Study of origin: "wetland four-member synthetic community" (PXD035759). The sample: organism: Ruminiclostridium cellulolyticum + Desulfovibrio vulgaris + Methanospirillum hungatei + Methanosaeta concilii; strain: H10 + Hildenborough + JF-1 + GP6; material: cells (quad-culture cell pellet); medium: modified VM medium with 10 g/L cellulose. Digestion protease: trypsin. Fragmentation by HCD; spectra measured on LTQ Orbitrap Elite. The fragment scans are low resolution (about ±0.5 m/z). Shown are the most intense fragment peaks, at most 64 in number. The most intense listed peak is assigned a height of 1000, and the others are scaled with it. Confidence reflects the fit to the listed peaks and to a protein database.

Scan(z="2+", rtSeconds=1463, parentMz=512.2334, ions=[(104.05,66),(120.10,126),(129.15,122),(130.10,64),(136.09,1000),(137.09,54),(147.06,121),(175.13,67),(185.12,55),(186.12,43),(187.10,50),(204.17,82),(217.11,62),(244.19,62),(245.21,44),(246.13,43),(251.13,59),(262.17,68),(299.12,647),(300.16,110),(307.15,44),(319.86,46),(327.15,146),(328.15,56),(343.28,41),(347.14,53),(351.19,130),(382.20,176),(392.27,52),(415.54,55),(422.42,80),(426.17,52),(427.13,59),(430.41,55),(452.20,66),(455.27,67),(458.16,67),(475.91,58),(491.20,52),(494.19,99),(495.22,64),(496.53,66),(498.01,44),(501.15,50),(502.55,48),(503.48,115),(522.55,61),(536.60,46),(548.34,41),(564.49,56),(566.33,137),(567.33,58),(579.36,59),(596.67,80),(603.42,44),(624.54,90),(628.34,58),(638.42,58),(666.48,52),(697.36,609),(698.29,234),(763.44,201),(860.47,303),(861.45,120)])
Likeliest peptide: YYMNTFGK
Match confidence: 0.99
Also possible: -
Modified residues: none; Formula: C48H66N10O13S; Error: -0.9 ppm; Intensity explained: 46%; Bond coverage: 7 of 7; Protein match: Acetylornithine aminotransferase (argD, B8I8A6); Position in protein: 13-20; Observed mass: 1022.452 Da
Ion assignments:
  104.05 imm(M)
  120.10 imm(F)
  129.15 y1-H2O
  147.06 y1
  187.10 y2-NH3
  204.17 y2
  299.12 a2
  327.15 b2
  351.19 y3
  452.20 y4
  458.16 b3
  503.48 precursor-H2O 2+
  548.34 y5-H2O
  566.33 y5
  567.33 y5 13C
  697.36 y6
  698.29 y6 13C
  860.47 y7
  861.45 y7 13C